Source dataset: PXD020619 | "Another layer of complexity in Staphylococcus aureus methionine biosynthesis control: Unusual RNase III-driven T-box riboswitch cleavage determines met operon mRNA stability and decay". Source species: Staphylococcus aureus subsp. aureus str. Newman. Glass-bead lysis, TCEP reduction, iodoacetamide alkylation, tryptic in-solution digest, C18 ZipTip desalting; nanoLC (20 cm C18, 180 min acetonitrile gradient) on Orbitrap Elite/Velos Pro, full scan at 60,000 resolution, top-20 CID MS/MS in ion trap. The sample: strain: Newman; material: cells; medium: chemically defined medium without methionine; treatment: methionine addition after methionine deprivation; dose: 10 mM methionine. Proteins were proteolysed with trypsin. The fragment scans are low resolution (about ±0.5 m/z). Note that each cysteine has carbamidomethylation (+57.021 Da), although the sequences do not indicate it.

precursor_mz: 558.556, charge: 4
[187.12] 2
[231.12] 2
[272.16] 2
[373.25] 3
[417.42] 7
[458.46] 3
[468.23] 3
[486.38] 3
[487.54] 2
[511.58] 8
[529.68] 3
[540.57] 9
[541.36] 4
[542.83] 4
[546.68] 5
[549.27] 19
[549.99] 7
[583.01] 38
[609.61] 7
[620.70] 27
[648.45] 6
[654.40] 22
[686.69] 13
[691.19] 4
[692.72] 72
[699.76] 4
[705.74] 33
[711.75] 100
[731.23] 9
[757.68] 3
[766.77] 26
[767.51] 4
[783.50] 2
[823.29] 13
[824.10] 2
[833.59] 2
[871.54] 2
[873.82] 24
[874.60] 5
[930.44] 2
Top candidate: VGDTITLASRPASEPLQGYKK (secure)
Modified residues: none
Share of listed intensity explained: 75%
Backbone bonds with an ion: 10 of 20
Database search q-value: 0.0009
Protein match: Elongation factor 4 (lepA, A6QHC7)
Protein positions: 279-299
Species: Staphylococcus aureus
Peak assignments: 272.16 [b3], 373.25 [b4], 417.42 [y7++], 468.23 [b5-H2O], 486.38 [b5], 549.27 [y15+++], 583.01 [y16+++ or b12-H2O++], 609.61 [y11++], 620.70 [y17+++], 654.40 [y18+++], 692.72 [y19+++], 711.75 [y20+++], 731.23 [y13++], 766.77 [y14++], 823.29 [y15++], 833.59 [y7], 873.82 [y16++]